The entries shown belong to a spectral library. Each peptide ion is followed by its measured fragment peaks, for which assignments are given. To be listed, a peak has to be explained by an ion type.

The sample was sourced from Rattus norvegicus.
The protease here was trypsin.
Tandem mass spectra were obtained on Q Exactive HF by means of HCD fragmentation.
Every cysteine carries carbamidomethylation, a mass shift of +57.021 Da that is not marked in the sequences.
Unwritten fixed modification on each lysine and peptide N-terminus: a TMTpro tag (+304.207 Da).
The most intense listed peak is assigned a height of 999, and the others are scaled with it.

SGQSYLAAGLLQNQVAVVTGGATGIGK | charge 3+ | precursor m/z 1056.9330
136.076|137 [Imm-Y]
143.118|47 [internal-GL-CO]
171.113|68 [internal-GL]
242.150|214 [internal-LQ]
243.109|309 [internal-QN]
287.135|59 [internal-TGGA]
299.171|56 [internal-QVA]
305.214|127 [tag ion]
313.187|47 [internal-LAAG]
342.177|122 [internal-NQV]
356.192|61 [internal-LQN]
371.167|130 [internal-QNQ]
392.246|107 [b1]
413.216|62 [internal-NQVA]
451.320|322 [y1]
484.251|68 [internal-LQNQ]
508.341|999 [y2]
577.326|199 [b3]
621.425|159 [y3]
646.348|112 [b4-H2O]
664.359|262 [b4]
678.447|406 [y4]
779.495|300 [y5]
799.427|140 [a5]
809.411|119 [b5-H2O]
827.422|563 [b5]
850.531|83 [y6]
907.553|127 [y7]
912.510|59 [a6]
940.505|553 [b6]
964.574|225 [y8]
1011.543|545 [b7]
1065.622|232 [y9]
1082.580|346 [b8]
1139.601|357 [b9]
1164.690|118 [y10]
1224.691|59 [a10]
1252.685|267 [b10]
1334.796|46 [y12]
1365.769|145 [b11]
Estimated probability: 99%

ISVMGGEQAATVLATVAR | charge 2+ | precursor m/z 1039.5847
158.093|70 [y1-NH3]
175.119|384 [y1]
229.129|100 [y2-NH3]
244.093|94 [internal-GGE]
246.156|84 [y2]
305.214|817 [tag ion]
343.198|98 [internal-AATV]
345.225|71 [y3]
390.303|805 [a1]
418.298|999 [b1]
446.273|84 [y4]
477.335|63 [a2]
487.320|192 [b2-H2O]
505.331|690 [b2]
517.311|109 [y5]
576.404|194 [a3]
586.389|157 [b3-H2O]
604.399|383 [b3]
630.393|90 [y6]
729.460|69 [y7]
735.440|242 [b4]
792.462|125 [b5]
849.481|93 [b6]
901.546|120 [y9]
972.581|76 [y10]
978.524|131 [b7]
1100.645|139 [y11]
1101.646|143 [y11 isotope]
1106.583|77 [b8]
1343.730|138 [y14]
1474.770|117 [y15]
1660.868|104 [y17]
Estimated probability: 99%